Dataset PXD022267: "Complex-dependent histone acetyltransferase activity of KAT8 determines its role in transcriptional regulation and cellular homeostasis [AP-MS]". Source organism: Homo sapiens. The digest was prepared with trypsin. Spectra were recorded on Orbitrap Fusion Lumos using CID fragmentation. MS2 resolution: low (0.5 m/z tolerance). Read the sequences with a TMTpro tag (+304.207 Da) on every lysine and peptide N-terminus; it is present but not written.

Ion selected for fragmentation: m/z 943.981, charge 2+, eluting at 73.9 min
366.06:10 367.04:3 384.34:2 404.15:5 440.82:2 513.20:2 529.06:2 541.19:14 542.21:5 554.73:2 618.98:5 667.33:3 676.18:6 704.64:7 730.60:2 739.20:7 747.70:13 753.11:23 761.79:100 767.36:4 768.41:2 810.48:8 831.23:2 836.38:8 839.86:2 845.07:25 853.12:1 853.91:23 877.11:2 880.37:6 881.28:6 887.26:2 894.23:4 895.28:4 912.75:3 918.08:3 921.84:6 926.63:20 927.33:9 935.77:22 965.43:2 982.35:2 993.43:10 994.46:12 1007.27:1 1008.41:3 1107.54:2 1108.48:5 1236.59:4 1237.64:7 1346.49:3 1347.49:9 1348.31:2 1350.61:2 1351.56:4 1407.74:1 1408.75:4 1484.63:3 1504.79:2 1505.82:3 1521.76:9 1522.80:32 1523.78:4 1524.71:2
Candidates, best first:
1) VHPEIINENGNPSY (confidence 0.99)
Modifications: only the fixed ones; Molecular formula: C77[13C]7H128N20[15N]2O27; Monoisotopic mass: 1885.9495 Da; Matched intensity: 41%; Cleavages seen: 9 of 13; Source protein: Thioredoxin domain-containing protein 12 (TXNDC12, O95881); Protein positions: 124-137; Species: Homo sapiens; Cleavage: one end was not made by the enzyme; Order not shown by the fragments: P3-E4, G10-N11, P12-Y14
Peak labels: 366.06 y3; 894.23 y8; 1346.49 y12; 404.15 b1; 541.19 b2; 767.36 b4; 880.37 b5; 993.43 b6; 1107.54 b7; 1236.59 b8; 1350.61 b9; 1521.76 b11; 761.79 b11++; 513.20 a2; 965.43 a6; 935.77 prec-NH3++; 367.04 y3 isotope; 542.21 b2 isotope; 768.41 b4 isotope